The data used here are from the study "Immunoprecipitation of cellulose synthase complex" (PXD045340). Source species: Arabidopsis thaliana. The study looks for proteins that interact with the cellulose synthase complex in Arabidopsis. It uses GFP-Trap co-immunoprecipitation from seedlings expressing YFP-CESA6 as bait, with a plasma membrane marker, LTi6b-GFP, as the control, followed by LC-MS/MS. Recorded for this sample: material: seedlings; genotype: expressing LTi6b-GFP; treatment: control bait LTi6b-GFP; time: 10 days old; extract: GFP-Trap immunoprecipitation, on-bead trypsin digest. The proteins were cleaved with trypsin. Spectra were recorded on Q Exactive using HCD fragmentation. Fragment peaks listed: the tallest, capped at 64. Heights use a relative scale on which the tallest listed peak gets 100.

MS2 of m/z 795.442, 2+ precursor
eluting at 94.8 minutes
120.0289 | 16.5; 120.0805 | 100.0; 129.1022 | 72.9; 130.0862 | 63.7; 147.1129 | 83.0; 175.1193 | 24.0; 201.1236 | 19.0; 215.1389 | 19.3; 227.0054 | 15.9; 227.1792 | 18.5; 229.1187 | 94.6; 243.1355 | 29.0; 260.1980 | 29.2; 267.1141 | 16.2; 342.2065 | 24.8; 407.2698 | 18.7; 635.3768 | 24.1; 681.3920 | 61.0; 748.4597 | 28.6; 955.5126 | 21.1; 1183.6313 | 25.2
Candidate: LDLEENKIVEFIK, probability 99%
Mods: none
Theoretical neutral mass: 1588.8712 Da
Bonds covered: 7 of 12
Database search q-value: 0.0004
Measured neutral mass: 1588.869 Da
Labelled peaks:
120.0805 → immonium F
129.1022 → y(1)-H2O
130.0862 → y(1)-NH3
147.1129 → y(1)
201.1236 → a(2)
215.1389 → internal LE-CO
229.1187 → b(2)
243.1355 → internal LE
260.1980 → y(2)
342.2065 → b(3)
407.2698 → y(3)
635.3768 → y(5)
681.3920 → y(11)++
748.4597 → y(6)
955.5126 → b(8)
1183.6313 → b(10)